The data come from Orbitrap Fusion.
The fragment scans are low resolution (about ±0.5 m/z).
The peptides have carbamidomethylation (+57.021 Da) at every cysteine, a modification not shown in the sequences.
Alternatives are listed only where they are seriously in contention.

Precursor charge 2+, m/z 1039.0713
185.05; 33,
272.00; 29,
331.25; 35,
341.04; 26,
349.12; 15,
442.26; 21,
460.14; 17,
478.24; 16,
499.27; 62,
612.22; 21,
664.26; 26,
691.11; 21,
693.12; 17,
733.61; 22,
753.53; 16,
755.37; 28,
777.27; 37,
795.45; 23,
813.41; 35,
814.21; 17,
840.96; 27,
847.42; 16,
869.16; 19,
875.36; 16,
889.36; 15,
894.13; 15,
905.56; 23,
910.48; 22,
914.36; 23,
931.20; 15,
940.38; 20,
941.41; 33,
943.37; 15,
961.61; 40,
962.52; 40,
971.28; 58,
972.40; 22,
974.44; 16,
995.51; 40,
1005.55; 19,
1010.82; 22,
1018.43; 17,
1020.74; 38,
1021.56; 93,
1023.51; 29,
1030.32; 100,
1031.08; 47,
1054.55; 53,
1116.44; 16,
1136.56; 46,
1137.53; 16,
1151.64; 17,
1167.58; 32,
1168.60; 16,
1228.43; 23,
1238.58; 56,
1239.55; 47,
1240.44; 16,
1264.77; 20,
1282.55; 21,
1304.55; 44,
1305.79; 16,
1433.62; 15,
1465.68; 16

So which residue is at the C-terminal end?
Lysine, i.e. K.

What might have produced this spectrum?
K[Label:13C(6)15N(2)]LEEK[Label:13C(6)15N(2)]EHLLQSNIGTGEK[Label:13C(6)15N(2)]
Estimated probability: 99%
Runners-up: nothing close

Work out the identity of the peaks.
ion	m/z
precursor-H2O^2+	1030.32
y5	499.27
y17^2+	971.28
y10	1054.55
b9	1136.56
y12	1304.55
a8	995.51
y8	813.41
y9	941.41
y11	1167.58
b8	1023.51
b6-H2O	755.37
y3	341.04
y16^2+	914.36
y8-H2O	795.45
y16-H2O^2+	905.56
b7	910.48
y4	442.26
y6	612.22
b10	1264.77
b8-H2O	1005.55
b15^2+	869.16
y8 isotope	814.21
y11 isotope	1168.60
b12	1465.68
b9 isotope	1137.53
y13	1433.62

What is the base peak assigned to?
m/z 1030.32 represents precursor-H2O^2+, namely the whole peptide after loss of water.